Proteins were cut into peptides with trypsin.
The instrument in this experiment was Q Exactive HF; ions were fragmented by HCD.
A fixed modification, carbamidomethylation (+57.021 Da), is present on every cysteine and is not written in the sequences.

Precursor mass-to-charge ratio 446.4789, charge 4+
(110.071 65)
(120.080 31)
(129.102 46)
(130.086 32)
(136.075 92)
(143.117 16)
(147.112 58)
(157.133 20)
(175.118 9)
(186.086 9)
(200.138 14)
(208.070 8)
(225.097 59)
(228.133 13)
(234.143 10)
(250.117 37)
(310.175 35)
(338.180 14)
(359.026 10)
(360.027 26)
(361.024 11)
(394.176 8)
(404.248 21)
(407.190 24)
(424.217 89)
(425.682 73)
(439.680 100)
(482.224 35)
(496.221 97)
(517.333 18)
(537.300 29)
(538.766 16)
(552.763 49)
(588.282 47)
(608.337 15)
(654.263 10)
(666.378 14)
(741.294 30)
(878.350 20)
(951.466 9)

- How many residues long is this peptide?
  15 residues long.

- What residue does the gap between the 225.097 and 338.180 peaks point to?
  With a residue mass of 113.084, leucine or isoleucine (L/I) matches the gap of 113.083.

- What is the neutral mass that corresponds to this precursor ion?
  1781.886 Da, obtained as 4 × (m/z − 1.00728).

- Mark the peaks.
  y1: 147.112
y2: 310.175
y3: 424.217
y4: 537.300
y5: 608.337
b2: 225.097
b3: 338.180
b6: 741.294
b7: 878.350
b7++: 439.680
b8++: 496.221
b9++: 552.763
b10++: 588.282
y1-H2O: 129.102
y1-NH3: 130.086
y3-NH3: 407.190
int IN-CO: 200.138
int IN: 228.133
Imm-H: 110.071
Imm-Y: 136.075

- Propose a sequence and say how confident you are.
  SHLENCHLLAAINYK
How sure: secure

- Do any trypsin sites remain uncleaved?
  No site was missed.

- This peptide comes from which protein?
  Large ribosomal subunit protein uL10c (RPL10, Q9FY50, Arabidopsis thaliana), residues 57 to 71 (not unique: other genes encoding it, 1).

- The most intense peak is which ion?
  The peak at m/z 439.680 is b7++: the first 7 residues (SHLENCH), charge 2+.

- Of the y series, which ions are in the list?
  y1, y2, y3, y4 and y5.